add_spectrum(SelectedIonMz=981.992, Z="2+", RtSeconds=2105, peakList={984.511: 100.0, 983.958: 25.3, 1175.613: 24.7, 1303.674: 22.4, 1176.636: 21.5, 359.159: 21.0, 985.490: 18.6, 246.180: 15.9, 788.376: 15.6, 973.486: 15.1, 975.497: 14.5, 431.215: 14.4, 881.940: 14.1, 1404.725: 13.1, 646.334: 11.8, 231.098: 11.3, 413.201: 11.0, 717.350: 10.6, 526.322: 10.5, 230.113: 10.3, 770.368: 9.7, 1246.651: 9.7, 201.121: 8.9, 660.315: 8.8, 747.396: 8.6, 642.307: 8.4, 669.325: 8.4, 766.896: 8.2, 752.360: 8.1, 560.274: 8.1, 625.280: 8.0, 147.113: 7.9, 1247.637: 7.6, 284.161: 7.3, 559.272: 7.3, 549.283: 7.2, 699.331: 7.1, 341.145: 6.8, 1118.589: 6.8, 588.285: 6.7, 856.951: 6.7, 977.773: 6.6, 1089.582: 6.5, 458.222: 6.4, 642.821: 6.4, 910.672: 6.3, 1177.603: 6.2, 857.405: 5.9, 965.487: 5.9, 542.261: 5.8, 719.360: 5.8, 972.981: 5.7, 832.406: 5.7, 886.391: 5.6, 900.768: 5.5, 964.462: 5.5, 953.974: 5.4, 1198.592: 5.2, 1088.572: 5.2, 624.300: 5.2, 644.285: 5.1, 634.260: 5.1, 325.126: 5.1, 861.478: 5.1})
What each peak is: y(1) = 147.113, b(2) = 201.121, int. QT = 230.113, int. TE = 231.098, y(2) = 246.180, b(3)-H2O = 284.161, int. TEQ-H2O = 341.145, int. TEQ = 359.159, b(4)-H2O = 413.201, b(4) = 431.215, b(5) = 559.272, b(6)-H2O = 642.307, y(6) = 646.334, b(6) = 660.315, b(7)-H2O = 699.331, b(7) = 717.350, y(7) = 747.396, y(15) 2+ = 766.896, b(8)-H2O = 770.368, b(8) = 788.376, b(9)-H2O = 857.405, y(17) 2+ = 881.940, precursor-H2O 2+ = 972.981, precursor-NH3 2+ = 973.486, y(9) = 975.497, y(10) = 1088.572, y(10) isotope = 1089.582, y(11) = 1175.613, b(12)-H2O = 1198.592, y(12) = 1246.651, y(13) = 1303.674, y(14) = 1404.725
Putative peptide: SITEQTGASIDLTDDGIVK [very strong]
Mods: none | Elemental formula: C82H139N21O34 | Source protein: Polyribonucleotide nucleotidyltransferase (pnp, G4T3D9) | Protein positions: 576-594 | Observed mass: 1961.969 Da

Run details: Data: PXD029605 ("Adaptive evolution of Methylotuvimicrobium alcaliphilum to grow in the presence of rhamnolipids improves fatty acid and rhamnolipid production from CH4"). Taxonomy: Methylotuvimicrobium alcaliphilum 20Z. Protein cleavage by trypsin. Data were collected on 6550 iFunnel Q-TOF LC/MS.